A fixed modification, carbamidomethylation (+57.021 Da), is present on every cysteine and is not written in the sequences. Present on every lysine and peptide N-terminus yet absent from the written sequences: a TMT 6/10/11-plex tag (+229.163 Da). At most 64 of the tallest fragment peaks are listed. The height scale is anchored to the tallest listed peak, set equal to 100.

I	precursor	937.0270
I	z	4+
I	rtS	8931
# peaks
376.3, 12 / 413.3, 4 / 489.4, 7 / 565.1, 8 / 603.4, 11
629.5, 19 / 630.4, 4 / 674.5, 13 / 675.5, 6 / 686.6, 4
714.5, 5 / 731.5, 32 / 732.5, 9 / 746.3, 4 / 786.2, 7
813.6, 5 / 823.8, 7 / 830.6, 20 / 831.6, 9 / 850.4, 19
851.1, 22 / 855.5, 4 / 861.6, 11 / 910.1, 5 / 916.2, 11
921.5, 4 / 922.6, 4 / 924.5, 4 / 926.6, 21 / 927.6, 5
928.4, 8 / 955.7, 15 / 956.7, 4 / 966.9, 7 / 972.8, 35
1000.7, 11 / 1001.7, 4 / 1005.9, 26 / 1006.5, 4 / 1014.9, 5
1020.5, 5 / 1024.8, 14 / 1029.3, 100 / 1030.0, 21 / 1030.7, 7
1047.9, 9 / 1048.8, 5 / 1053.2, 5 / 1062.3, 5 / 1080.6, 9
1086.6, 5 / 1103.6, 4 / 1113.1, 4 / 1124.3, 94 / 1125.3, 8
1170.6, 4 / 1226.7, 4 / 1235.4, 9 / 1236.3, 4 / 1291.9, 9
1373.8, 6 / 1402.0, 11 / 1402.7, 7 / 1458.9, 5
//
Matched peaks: y1 376.3 | y2 489.4 | b6++ 565.1 | y3 603.4 | b7++ 629.5 | y4 674.5 | y4 iso1 675.5 | y5-NH3 714.5 | y5 731.5 | y5 iso1 732.5 | b10++ 786.2 | y6-NH3 813.6 | y6 830.6 | y6 iso1 831.6 | b11++ 850.4 | y7-NH3 926.6 | y7-NH3 iso1 927.6 | b13++ 955.7 | y8 1000.7 | y8 iso1 1001.7 | b14++ 1029.3 | b16++ 1113.1 | b17++ 1170.6 | b18++ 1235.4 | b19++ 1291.9 | b21++ 1402.0
ID: KLDVTIEPSEEPLFPADELYGIVGANLK [99%]
Modifications: only the fixed ones | Elemental formula: C164[13C]12H281N34[15N]3O51 | Mass error: -1.5 ppm | Backbone bonds with an ion: 18 of 27 | Protein: Methylcrotonoyl-CoA carboxylase beta chain, mitochondrial (MCCC2, Q9HCC0) | Location: 299-326 | Protein's organism: Homo sapiens | Neutral mass: 3744.079 Da

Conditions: Sample: Homo sapiens. The peptides result from digestion with trypsin. Mass spectrometer Orbitrap Fusion Lumos, fragmentation CID. Fragment m/z values are accurate only to about 0.5.